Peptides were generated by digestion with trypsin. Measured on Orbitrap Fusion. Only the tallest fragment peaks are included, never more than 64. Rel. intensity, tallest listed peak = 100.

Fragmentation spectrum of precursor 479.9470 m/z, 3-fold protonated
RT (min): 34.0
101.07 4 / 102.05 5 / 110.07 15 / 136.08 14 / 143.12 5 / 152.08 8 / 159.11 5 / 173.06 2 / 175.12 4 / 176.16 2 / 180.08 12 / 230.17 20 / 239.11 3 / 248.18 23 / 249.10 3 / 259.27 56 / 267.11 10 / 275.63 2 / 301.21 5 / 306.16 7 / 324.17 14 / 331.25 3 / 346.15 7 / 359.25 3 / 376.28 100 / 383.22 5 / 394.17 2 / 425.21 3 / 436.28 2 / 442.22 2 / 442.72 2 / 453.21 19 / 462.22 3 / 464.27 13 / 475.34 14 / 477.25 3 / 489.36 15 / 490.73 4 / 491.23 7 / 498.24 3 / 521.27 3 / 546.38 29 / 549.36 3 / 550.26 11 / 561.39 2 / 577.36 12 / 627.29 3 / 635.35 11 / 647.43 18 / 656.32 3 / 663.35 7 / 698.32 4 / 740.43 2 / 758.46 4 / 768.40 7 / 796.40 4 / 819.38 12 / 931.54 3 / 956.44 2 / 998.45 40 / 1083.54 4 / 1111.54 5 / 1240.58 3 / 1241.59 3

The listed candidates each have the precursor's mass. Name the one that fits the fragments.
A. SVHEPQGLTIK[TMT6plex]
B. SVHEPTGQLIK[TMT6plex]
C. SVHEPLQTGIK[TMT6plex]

C, i.e. SVHEPLQTGIK[TMT6plex]. How many b and y ions does each candidate match? 6 for A, 6 for B and 9 for C.

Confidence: 99%
Marked peaks: 376.28 y1; 489.36 y2; 546.38 y3; 647.43 y4; 324.17 b3; 453.21 b4; 550.26 b5; 275.63 b5^2+; 663.35 b6; 359.25 y1-17; 758.46 y5-17; 436.28 y6-17^2+; 306.16 b3-18; 159.11 a2; 425.21 a4; 635.35 a6; 239.11 int HE-28; 249.10 int HE-18; 267.11 int HE; 477.25 int HEPL; 101.07 imm. Q; 102.05 imm. E; 110.07 imm. H; 230.17 whole tag